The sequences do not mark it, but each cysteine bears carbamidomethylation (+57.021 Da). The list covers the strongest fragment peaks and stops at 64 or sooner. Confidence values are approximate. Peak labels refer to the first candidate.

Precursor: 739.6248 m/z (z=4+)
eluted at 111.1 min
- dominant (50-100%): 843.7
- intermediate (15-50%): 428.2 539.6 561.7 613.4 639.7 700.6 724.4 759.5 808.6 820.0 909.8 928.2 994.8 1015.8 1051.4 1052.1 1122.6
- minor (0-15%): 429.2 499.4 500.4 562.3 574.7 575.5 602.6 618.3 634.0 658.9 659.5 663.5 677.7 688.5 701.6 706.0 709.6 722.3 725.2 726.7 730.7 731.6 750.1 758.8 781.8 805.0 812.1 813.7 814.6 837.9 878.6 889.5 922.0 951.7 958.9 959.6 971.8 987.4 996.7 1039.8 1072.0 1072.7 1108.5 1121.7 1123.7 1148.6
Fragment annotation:
428.2,y4
429.2,y4 13C
499.4,y5
602.6,b11²⁺
613.4,y6
658.9,b12²⁺
663.5,b19³⁺
709.6,b13²⁺
724.4,y7-NH3 or b6-H2O
758.8,b14²⁺
808.6,b15²⁺
843.7,b24³⁺
909.8,b17²⁺
928.2,b27³⁺
958.9,b18²⁺
994.8,b19²⁺
1039.8,y10
1051.4,b20²⁺
Putative peptide: FRDSVHSGMDALTVVSDVANIQNAPGVR
Estimated confidence: firm
Elemental formula: C125H203N39O42S
Monoisotopic mass: 2954.4669 Da
Mass error: +1.1 ppm
Bond coverage: 13 of 27
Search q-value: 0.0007
From protein: Ribonucleoside-diphosphate reductase (nrdE, A0A0H3KF30)
Protein positions: 443-470
Species: Staphylococcus aureus
Observed mass: 2954.470 Da
Order not shown by the fragments: F1-A11, S16-D17, I21-Q22, P25-V27

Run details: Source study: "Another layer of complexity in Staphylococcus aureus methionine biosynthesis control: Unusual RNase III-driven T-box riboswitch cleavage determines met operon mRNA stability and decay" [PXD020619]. The sample comes from Staphylococcus aureus subsp. aureus str. Newman. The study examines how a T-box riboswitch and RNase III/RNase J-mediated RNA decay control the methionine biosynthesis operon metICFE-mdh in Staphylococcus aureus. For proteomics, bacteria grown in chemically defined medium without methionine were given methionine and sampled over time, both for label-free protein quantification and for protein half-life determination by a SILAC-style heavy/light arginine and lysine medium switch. The sample: strain: Newman; material: cells; medium: chemically defined medium without methionine; treatment: methionine addition after methionine deprivation; dose: 10 mM methionine; time: 60 min after methionine addition; method: Orbitrap Elite, label-free. Digested with trypsin. How were the ions fragmented? By CID. Fragment m/z values are accurate only to about 0.5.